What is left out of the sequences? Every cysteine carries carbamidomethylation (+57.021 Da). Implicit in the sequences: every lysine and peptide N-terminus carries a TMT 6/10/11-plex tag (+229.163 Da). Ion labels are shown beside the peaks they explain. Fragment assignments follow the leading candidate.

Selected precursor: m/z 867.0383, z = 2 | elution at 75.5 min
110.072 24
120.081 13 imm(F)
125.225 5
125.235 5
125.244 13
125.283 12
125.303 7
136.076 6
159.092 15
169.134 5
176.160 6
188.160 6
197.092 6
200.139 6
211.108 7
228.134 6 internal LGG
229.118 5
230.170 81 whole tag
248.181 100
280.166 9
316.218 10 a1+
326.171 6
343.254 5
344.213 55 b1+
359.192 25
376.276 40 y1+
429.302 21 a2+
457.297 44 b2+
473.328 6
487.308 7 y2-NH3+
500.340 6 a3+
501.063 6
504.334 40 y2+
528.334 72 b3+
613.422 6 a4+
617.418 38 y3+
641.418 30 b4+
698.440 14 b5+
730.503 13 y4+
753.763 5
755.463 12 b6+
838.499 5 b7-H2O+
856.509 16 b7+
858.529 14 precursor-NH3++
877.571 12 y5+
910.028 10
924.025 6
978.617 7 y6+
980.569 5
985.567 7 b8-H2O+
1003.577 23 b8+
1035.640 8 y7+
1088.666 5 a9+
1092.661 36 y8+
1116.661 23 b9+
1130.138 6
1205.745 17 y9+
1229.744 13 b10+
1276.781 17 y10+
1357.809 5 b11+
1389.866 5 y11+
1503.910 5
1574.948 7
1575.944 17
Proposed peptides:
1. NLALGGTFIIQK (confidence 99%)
Monoisotopic mass: 1732.0653 Da | Mass error: -1.9 ppm | Intensity explained: 68% | Backbone bonds with an ion: 11 of 11 | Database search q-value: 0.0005 | Measured neutral mass: 1732.062 Da

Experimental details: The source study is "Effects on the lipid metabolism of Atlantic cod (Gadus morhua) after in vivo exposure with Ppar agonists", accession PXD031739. The origin of the sample is Gadus morhua. Digestion was done with trypsin. Spectra from Q Exactive, fragmentation method HCD.